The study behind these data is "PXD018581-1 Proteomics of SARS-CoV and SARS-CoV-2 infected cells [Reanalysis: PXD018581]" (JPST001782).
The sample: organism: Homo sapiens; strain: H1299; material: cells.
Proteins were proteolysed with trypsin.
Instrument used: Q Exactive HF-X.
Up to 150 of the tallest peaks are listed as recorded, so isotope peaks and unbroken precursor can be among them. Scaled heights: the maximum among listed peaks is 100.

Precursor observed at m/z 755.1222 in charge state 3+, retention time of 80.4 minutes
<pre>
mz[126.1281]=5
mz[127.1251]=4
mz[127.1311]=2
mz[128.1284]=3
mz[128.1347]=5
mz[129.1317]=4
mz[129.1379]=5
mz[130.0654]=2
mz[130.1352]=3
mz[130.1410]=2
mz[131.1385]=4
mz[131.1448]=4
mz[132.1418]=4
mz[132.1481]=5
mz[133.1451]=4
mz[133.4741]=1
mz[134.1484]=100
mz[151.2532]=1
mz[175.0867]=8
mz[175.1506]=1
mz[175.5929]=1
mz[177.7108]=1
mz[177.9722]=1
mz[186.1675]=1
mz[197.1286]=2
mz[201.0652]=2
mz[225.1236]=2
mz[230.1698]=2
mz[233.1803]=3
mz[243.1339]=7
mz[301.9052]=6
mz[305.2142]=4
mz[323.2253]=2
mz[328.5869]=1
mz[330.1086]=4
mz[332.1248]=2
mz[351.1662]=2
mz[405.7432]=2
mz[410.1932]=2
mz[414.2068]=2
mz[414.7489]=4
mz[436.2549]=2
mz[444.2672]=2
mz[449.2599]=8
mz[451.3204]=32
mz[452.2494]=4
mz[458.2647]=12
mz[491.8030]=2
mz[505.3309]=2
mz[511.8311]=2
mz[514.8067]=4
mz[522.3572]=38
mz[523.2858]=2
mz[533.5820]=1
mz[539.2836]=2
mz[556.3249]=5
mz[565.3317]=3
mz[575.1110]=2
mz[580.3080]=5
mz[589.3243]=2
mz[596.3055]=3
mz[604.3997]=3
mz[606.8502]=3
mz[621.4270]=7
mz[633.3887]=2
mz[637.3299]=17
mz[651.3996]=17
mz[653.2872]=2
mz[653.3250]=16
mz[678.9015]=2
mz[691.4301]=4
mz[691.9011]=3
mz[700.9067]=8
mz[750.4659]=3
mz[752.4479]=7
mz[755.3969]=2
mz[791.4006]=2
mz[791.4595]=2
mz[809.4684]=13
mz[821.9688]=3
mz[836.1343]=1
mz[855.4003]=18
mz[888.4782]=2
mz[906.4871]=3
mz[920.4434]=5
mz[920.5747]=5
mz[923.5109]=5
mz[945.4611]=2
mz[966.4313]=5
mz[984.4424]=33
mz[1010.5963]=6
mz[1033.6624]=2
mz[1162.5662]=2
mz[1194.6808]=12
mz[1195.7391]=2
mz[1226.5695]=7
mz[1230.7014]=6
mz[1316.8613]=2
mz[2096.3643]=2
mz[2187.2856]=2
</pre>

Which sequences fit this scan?
#1 (tmtpro)-TVVSHSLTTLGLEVAK(tmtpro) - confident

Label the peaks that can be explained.
tag reporter (126.13) | tag reporter (127.13) | tag reporter (127.13) | tag reporter (128.13) | tag reporter (128.13) | tag reporter (129.13) | tag reporter (129.14) | tag reporter (130.14) | tag reporter (130.14) | tag reporter (131.14) | tag reporter (131.14) | tag reporter (132.14) | tag reporter (132.15) | tag reporter (133.15) | tag reporter (134.15) | cleaved tag (305.21) | b5-H2O(2+) (405.74) | b5(2+) (414.75) | b6-H2O(2+) (449.26) | y1 (451.32) | b6(2+) (458.26) | b2 (505.33) | b7(2+) (514.81) | y2 (522.36) | b8-H2O(2+) (556.32) | b8(2+) (565.33) | b3 (604.40) | b9-H2O(2+) (606.85) | y3 (621.43) | b4 (691.43) | b11-H2O(2+) (691.90) | b11(2+) (700.91) | y4 (750.47) | b13(2+) (821.97) | y6 (920.57) | b7-H2O (1010.60) | y7 (1033.66) | b9 (1230.70)

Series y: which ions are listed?
y1, y2, y3, y4, y6 and y7.

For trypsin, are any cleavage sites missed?
Count: 0.

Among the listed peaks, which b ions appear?
b2, b3, b4, b5, b6, b7, b8, b9, b11 and b13.

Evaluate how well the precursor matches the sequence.
The theoretical m/z is 755.1221, which gives an error of +0.2 ppm.